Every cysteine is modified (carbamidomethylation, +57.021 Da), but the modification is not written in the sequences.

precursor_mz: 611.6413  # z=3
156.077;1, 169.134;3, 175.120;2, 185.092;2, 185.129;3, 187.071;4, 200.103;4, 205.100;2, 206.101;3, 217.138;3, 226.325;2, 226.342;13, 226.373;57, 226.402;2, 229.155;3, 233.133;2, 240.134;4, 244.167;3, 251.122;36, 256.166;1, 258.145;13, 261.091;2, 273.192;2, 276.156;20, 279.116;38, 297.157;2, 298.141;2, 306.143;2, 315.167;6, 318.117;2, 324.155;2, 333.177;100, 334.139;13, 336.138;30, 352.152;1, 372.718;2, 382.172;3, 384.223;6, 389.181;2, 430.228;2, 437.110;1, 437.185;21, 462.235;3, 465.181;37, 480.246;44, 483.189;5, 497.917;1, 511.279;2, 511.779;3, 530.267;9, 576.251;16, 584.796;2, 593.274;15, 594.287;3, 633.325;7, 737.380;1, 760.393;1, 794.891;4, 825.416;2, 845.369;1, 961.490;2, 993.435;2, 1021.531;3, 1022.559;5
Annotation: 244.167 -> y2, 372.718 -> y7^2+, 430.228 -> y8^2+, 584.796 -> y11^2+, 633.325 -> y12^2+, 497.917 -> y14^3+, 794.891 -> y15^2+, 530.267 -> y15^3+, 217.138 -> a2
Hits:
#1 IMPPEPPPDDGKDLSPK (55%)
Neutral mass: 1831.902 Da

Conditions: Sample species: Homo sapiens. Protease used: trypsin. Instrument = Orbitrap Exploris 480; fragmentation = HCD.